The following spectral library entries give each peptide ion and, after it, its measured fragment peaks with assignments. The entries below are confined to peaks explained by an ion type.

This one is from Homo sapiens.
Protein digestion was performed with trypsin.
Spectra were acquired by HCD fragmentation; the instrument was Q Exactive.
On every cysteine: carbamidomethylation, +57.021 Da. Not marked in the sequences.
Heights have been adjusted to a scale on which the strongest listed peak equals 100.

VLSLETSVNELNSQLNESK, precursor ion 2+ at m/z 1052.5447
x=147.113 rel_int=21 annotation=y1
x=173.128 rel_int=49 annotation=LS-CO internal
x=183.113 rel_int=10 annotation=LS-H2O internal
x=185.164 rel_int=55 annotation=a2
x=201.123 rel_int=71 annotation=LS internal
x=213.159 rel_int=73 annotation=b2
x=215.139 rel_int=12 annotation=LE-CO internal
x=234.144 rel_int=61 annotation=y2
x=242.149 rel_int=12 annotation=QL internal
x=243.133 rel_int=18 annotation=LE internal
x=244.092 rel_int=18 annotation=NE internal
x=282.180 rel_int=67 annotation=b3-H2O
x=300.191 rel_int=85 annotation=b3
x=330.165 rel_int=42 annotation=SLE internal
x=343.162 rel_int=14 annotation=VNE internal
x=345.178 rel_int=13 annotation=y3-H2O
x=363.186 rel_int=15 annotation=y3
x=395.265 rel_int=16 annotation=b4-H2O
x=431.213 rel_int=14 annotation=SLET internal
x=460.202 rel_int=13 annotation=y4-NH3
x=477.229 rel_int=55 annotation=y4
x=590.315 rel_int=52 annotation=y5
x=718.375 rel_int=17 annotation=y6
x=805.402 rel_int=53 annotation=y7
x=902.425 rel_int=17 annotation=y8-NH3
x=919.449 rel_int=75 annotation=y8
x=1032.528 rel_int=53 annotation=y9
x=1161.574 rel_int=20 annotation=y10
x=1275.620 rel_int=100 annotation=y11
x=1461.717 rel_int=69 annotation=y13
x=1545.718 rel_int=15 annotation=y14-NH3
x=1562.753 rel_int=42 annotation=y14
Estimated probability: 99%

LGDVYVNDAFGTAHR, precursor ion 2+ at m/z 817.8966
x=136.075 rel_int=33 annotation=imm(Y)
x=158.092 rel_int=5 annotation=y1-NH3
x=171.113 rel_int=10 annotation=b2
x=175.119 rel_int=41 annotation=y1
x=214.119 rel_int=12 annotation=VN internal
x=235.144 rel_int=23 annotation=VY-CO internal
x=263.138 rel_int=25 annotation=VY internal
x=272.124 rel_int=19 annotation=GDV internal
x=286.139 rel_int=100 annotation=b3
x=295.151 rel_int=3 annotation=y2-NH3
x=301.114 rel_int=5 annotation=NDA internal
x=312.179 rel_int=7 annotation=y2
x=357.212 rel_int=41 annotation=a4
x=362.207 rel_int=4 annotation=VYV internal
x=383.214 rel_int=8 annotation=y3
x=385.207 rel_int=14 annotation=b4
x=435.187 rel_int=12 annotation=GDVY internal
x=484.263 rel_int=6 annotation=y4
x=520.275 rel_int=9 annotation=a5
x=541.283 rel_int=23 annotation=y5
x=548.267 rel_int=10 annotation=b5
x=688.351 rel_int=19 annotation=y6
x=759.387 rel_int=55 annotation=y7
x=874.418 rel_int=23 annotation=y8
x=971.430 rel_int=11 annotation=y9-NH3
x=988.458 rel_int=82 annotation=y9
x=1070.506 rel_int=6 annotation=y10-NH3
x=1087.527 rel_int=58 annotation=y10
x=1250.588 rel_int=53 annotation=y11
Estimated probability: 99%